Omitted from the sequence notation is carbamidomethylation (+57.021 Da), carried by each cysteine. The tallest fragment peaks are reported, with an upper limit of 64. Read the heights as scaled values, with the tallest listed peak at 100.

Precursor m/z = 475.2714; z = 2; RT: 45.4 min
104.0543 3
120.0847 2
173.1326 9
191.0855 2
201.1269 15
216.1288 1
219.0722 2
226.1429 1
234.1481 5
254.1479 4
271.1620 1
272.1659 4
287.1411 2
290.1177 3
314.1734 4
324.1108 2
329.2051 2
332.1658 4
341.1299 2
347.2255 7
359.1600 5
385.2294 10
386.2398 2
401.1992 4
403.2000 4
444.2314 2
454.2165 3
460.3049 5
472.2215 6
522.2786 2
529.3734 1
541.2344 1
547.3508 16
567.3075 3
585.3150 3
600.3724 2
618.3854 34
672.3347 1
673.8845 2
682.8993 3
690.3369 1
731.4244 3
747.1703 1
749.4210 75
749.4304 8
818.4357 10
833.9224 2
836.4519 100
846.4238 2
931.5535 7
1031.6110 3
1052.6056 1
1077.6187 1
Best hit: ISMASLLSK
Est. probability: 0.99
Theoretical neutral mass: 948.5314 Da
Mass error: -3.3 ppm
Bond coverage: 7 of 8
From protein: Solute carrier family 12 member 1 (Slc12a1, P55014)
Position in protein: 953-961
Species: Mus musculus
Precursor neutral mass: 948.528 Da
Order not shown by the fragments: S8-K9
Labelled peaks: y2+ at 234.1481, y3+ at 347.2255, y4+ at 460.3049, y5+ at 547.3508, y6+ at 618.3854, y7+ at 749.4210, y8+ at 836.4519, b2+ at 201.1269, b3+ at 332.1658, b4+ at 403.2000, y6-H2O+ at 600.3724, y7-H2O+ at 731.4244, y8-H2O+ at 818.4357, b5-H2O+ at 472.2215, b6-H2O+ at 585.3150, internal SMA at 290.1177, imm M at 104.0543

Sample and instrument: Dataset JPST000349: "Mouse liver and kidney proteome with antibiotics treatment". Sample organism: Mus musculus. Sample details: material: kidney. Protein cleavage by trypsin. MS instrument: TripleTOF 5600.